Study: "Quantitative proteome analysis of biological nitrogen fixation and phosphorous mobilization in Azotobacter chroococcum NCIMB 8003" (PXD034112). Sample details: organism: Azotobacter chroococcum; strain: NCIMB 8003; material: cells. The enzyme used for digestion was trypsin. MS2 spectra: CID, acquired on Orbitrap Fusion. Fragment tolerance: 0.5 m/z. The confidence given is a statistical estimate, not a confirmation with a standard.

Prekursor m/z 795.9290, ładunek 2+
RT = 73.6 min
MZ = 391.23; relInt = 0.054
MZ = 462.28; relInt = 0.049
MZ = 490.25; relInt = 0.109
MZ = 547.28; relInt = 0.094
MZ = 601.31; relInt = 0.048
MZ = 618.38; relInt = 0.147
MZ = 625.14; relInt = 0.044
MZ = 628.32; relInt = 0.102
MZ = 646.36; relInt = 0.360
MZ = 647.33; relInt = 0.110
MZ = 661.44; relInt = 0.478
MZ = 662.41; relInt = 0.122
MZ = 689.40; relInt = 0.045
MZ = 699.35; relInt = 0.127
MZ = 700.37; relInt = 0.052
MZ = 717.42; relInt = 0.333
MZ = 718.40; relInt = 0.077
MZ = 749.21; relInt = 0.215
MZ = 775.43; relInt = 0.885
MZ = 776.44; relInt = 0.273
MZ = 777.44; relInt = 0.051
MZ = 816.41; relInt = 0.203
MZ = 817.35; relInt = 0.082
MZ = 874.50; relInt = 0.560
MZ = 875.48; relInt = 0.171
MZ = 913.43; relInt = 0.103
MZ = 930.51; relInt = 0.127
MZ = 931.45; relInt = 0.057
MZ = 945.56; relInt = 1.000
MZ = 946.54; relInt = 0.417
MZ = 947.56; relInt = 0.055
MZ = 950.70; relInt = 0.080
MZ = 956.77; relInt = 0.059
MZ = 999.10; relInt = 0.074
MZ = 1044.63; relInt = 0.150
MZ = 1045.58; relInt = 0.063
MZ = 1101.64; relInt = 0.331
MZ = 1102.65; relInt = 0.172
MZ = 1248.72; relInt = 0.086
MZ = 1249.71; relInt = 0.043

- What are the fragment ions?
  * 661.44 = y5
* 775.43 = y6 +N
* 874.50 = y7 +V
* 945.56 = y8 +A
* 1044.63 = y9 +V
* 1101.64 = y10 +G
* 1248.72 = y11 +F
* 625.14 = y11++
* 490.25 = b5
* 547.28 = b6 +G
* 646.36 = b7 +V
* 717.42 = b8 +A
* 816.41 = b9 +V
* 930.51 = b10 +N
* 628.32 = b7-H2O
* 699.35 = b8-H2O
* 913.43 = b10-NH3
* 462.28 = a5
* 618.38 = a7
* 689.40 = a8
* 647.33 = b7 iso1
* 662.41 = y5 iso1
* 718.40 = b8 iso1
* 776.44 = y6 iso1
* 817.35 = b9 iso1
* 875.48 = y7 iso1
* 931.45 = b10 iso1
* 946.54 = y8 iso1
* 1045.58 = y9 iso1
* 1102.65 = y10 iso1
* 1249.71 = y11 iso1

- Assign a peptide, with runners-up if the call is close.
  AGVDFGVAVNPEFLR
Certainty: 99%
Alternatives: n/a

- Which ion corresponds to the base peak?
  Assignment for m/z 945.56: y8, i.e. the last 8 residues (AVNPEFLR), charge 1+.